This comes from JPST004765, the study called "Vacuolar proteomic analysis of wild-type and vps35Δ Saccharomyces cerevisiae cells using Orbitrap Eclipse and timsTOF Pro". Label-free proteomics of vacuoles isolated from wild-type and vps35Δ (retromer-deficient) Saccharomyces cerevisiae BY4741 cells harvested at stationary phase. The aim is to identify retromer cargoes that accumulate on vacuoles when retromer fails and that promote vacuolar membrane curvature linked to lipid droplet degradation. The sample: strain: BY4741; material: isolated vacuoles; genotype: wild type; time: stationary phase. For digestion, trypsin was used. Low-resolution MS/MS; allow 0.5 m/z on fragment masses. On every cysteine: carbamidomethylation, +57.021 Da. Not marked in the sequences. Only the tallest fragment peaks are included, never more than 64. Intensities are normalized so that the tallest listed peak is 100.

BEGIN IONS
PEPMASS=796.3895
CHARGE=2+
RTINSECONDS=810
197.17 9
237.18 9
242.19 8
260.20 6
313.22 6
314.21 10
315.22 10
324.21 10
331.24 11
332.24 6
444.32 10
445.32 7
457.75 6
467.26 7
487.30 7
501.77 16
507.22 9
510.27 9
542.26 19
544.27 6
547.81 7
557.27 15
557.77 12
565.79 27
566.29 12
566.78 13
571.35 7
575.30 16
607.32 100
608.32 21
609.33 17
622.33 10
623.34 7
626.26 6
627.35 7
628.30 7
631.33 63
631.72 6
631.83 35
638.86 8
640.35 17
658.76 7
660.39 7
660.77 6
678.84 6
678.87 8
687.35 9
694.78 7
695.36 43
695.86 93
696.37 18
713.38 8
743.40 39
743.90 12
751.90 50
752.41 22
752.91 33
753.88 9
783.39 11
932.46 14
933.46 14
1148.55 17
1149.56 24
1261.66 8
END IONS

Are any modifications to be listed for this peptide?
No, there is none to report.

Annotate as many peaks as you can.
331.24: y3
444.32: y4
660.39: y6
237.18: b2
324.21: b3
607.32: b6
932.46: b9
510.27: b10(2+)
1148.55: b11
1261.66: b12
631.33: b12(2+)
695.36: b13(2+)
751.90: b14(2+)
313.22: y3-H2O
314.21: y3-NH3
608.32: b6 M+1

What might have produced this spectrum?
HVSGPEPNNSEIQIA
Match confidence: confident, 99%
Other contenders: none found